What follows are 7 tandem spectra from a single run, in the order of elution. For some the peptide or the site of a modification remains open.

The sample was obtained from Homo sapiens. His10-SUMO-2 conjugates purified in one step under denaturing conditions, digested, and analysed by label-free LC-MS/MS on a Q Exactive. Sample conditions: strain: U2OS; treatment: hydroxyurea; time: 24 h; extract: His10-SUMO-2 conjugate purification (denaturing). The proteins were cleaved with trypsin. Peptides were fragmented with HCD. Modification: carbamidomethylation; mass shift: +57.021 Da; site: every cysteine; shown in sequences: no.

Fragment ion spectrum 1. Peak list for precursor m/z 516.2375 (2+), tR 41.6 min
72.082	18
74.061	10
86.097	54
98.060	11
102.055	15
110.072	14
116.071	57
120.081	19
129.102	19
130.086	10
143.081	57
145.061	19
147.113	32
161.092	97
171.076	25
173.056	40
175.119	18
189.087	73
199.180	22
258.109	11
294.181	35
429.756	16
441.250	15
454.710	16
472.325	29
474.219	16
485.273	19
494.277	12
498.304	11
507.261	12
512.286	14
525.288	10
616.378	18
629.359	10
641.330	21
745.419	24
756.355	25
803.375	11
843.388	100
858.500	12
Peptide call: STSDEAFFK
Reliability: high, 99%
Fragment annotation:
843.388  y7
161.092  a2
189.087  b2
294.181  y2
147.113  y1
756.355  y6
171.076  b2-H2O
641.330  y5
120.081  immonium F
129.102  y1-H2O
441.250  y3
102.055  immonium E
512.286  y4
494.277  y4-H2O
258.109  b3-H2O
74.061  immonium T
130.086  y1-NH3

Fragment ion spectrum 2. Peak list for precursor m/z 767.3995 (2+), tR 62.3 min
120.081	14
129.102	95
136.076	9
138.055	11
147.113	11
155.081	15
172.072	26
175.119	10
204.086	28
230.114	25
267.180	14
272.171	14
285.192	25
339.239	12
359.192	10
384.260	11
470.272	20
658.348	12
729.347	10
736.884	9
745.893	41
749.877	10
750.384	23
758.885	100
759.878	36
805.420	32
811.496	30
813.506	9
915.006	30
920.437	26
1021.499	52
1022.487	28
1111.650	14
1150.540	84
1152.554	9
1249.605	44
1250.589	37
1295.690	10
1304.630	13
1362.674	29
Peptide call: [Carbamyl]-KLVETDFSTPTPR
Reliability: high, 99%
Fragment annotation:
758.885  prec-NH3++
1150.540  y10
1021.499  y9
1249.605  y11
805.420  y7
1362.674  y12
920.437  y8
285.192  b2
470.272  y4
267.180  b2-H2O
272.171  y2
120.081  immonium F
658.348  y6
384.260  b3
175.119  y1

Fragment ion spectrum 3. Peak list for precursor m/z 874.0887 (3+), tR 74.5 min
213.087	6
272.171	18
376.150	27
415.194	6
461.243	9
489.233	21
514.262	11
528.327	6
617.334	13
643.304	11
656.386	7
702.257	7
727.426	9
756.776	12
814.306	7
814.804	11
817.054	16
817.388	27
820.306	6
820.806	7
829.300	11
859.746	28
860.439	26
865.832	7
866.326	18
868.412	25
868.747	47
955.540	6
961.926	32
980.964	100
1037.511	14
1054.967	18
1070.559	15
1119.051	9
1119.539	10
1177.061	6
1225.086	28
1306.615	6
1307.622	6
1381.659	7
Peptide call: [Carbamyl]-KPDYLPYAEDESVDDLAQQKPR
Reliability: fairly high, 90%
Fragment annotation:
980.964  y17++
868.747  prec-NH3+++ isotope
1225.086  y21++
376.150  PDY internal
817.388  y21+++ isotope
868.412  prec-NH3+++
489.233  PDYL internal
272.171  y2
817.054  y21+++
1070.559  y9
1037.511  y18++
643.304  b5-NH3
1119.051  y19++
727.426  y6
656.386  y5
955.540  y8
528.327  y4

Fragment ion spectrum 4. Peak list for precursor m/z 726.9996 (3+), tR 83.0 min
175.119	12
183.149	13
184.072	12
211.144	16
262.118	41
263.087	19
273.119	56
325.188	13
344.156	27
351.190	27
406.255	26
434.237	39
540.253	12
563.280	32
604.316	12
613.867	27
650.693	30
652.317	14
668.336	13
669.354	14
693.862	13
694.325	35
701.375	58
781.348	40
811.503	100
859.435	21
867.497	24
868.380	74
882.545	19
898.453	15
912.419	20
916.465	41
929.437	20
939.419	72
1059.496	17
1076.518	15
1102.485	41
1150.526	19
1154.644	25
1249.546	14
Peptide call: FNPLNTNQFYASSMEGTTR picked at isotope +1
Reliability: medium, 75%
Runners-up: FNPLNTN[Deamidated]QFYASSMEGTTR, very low, 5%
Fragment annotation (best match):
868.380  y8
939.419  y9
262.118  b2
1102.485  y10
781.348  y7
434.237  y4
694.325  y6
563.280  y5
344.156  TNQ internal
929.437  b8
912.419  b8-NH3
1059.496  b9-NH3
211.144  PL internal
1076.518  b9
1249.546  y11
668.336  PLNTNQ internal
183.149  PL-CO internal
325.188  NPL internal
175.119  y1

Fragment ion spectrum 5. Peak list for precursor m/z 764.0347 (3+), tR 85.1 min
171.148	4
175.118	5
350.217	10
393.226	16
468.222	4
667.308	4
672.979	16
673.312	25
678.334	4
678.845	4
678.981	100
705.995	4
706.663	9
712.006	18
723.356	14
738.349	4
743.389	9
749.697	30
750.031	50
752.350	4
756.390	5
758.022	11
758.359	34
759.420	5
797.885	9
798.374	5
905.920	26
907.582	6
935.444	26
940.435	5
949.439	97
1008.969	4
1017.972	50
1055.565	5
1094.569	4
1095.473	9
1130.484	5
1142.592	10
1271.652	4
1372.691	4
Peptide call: [Carbamyl]-LVHSTDRPFVCPDCGLAFR
Reliability: high, 99%
Fragment annotation:
678.981  y17+++
949.439  b16++
1017.972  y17++
758.359  prec-NH3+++
905.920  y15++
935.444  y8
712.006  y18+++
393.226  b3
723.356  y6
758.022  prec-H2O+++
1095.473  y9
797.885  y13++
940.435  b16-H2O++
175.118  y1
468.222  y8++
678.334  b11++
1008.969  y17-H2O++

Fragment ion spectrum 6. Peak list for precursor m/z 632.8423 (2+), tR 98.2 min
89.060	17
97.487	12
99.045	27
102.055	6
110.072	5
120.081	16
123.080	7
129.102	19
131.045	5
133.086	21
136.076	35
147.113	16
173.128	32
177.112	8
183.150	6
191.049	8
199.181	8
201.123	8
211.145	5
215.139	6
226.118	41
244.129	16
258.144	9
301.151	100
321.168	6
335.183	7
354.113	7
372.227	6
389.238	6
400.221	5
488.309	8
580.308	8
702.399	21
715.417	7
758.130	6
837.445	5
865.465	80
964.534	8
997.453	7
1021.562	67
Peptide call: [Carbamyl]-SIGVYDVVELK
Reliability: high, 99%
Fragment annotation:
301.151  b3
865.465  y7
1021.562  y9
226.118  b2-H2O
136.076  immonium Y
702.399  y6
129.102  y1-H2O
147.113  y1
244.129  b2
488.309  y4
964.534  y8
389.238  y3
372.227  a4
102.055  immonium E
400.221  b4
131.045  b1

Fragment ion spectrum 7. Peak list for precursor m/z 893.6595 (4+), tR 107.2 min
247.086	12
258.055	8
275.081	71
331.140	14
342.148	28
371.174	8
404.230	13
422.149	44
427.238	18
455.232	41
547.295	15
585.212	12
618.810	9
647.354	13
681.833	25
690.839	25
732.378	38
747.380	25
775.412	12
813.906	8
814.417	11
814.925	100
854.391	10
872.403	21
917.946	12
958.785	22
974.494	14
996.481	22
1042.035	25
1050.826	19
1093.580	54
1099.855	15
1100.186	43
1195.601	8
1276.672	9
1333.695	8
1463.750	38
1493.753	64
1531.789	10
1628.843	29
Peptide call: NCFYLSNARPDNWFCYPCIPNHELVWAK
Reliability: fairly high, 90%
Fragment annotation:
275.081  b2
1093.580  y9
422.149  b3
1100.186  y26+++ isotope
732.378  y12++
1463.750  y12
996.481  y24+++
958.785  y23+++
1050.826  y25+++
1099.855  y26+++
547.295  y9++
404.230  y3
585.212  b4
247.086  a2
258.055  b2-NH3
371.174  PCI internal
813.906  y13++